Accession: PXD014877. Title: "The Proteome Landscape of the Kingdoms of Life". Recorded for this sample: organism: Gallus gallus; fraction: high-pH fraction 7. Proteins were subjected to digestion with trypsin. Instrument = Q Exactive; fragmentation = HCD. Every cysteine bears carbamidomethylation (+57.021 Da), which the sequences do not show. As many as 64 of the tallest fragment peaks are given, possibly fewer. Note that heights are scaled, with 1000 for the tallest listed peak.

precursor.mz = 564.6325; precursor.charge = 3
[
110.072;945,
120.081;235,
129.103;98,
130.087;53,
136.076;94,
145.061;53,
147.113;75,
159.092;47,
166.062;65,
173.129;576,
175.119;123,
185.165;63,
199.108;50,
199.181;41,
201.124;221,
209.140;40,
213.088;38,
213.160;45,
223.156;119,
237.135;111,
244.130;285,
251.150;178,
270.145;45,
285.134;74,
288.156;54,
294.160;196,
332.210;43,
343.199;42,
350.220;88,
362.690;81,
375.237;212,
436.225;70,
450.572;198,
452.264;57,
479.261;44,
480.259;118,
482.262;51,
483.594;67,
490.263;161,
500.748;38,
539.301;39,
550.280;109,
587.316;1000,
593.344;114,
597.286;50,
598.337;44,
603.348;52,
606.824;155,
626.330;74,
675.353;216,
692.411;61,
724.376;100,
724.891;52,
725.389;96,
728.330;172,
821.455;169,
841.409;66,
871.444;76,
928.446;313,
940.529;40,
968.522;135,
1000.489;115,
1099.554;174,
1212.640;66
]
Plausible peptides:
#1 SGVVHLVEFHPDISR, probability 99%
Chemical formula: C76H118N22O22 | Calculated monoisotopic mass: 1690.8791 Da | Mass error: -2.0 ppm | Observed mass: 1690.876 Da | Cleavage: one end was not made by the enzyme | Order not fixed by the main ion series: S1-G2, I13-S14
Identified fragments:
[
110.072;945 "imm H",
120.081;235 "imm F",
129.103;98 "unknown",
130.087;53 "unknown",
136.076;94 "unknown",
145.061;53 "b2",
147.113;75 "unknown",
159.092;47 "unknown",
166.062;65 "unknown",
173.129;576 "internal-IS-CO",
175.119;123 "y1",
185.165;63 "internal-LV-CO",
199.108;50 "unknown",
199.181;41 "unknown",
201.124;221 "internal-IS",
209.140;40 "internal-VH-CO",
213.088;38 "internal-PD",
213.160;45 "internal-LV",
223.156;119 "internal-HL-CO",
237.135;111 "internal-VH",
244.130;285 "b3",
251.150;178 "internal-HL",
270.145;45 "unknown",
285.134;74 "internal-FH",
288.156;54 "unknown",
294.160;196 "y5^2",
332.210;43 "unknown",
343.199;42 "b4",
350.220;88 "internal-VHL",
362.690;81 "y6^2",
375.237;212 "y3",
436.225;70 "y7^2",
450.572;198 "unknown",
452.264;57 "a5",
479.261;44 "internal-HLVE",
480.259;118 "b5",
482.262;51 "unknown",
483.594;67 "y12^3",
490.263;161 "y4",
500.748;38 "y8^2",
539.301;39 "unknown",
550.280;109 "y9^2",
587.316;1000 "y5",
593.344;114 "b6",
597.286;50 "unknown",
598.337;44 "unknown",
603.348;52 "unknown",
606.824;155 "y10^2",
626.330;74 "unknown",
675.353;216 "y11^2",
692.411;61 "b7",
724.376;100 "y6",
724.891;52 "y12^2",
725.389;96 "unknown",
728.330;172 "unknown",
821.455;169 "b8",
841.409;66 "unknown",
871.444;76 "y7",
928.446;313 "unknown",
940.529;40 "a9",
968.522;135 "b9",
1000.489;115 "y8",
1099.554;174 "y9",
1212.640;66 "y10"
]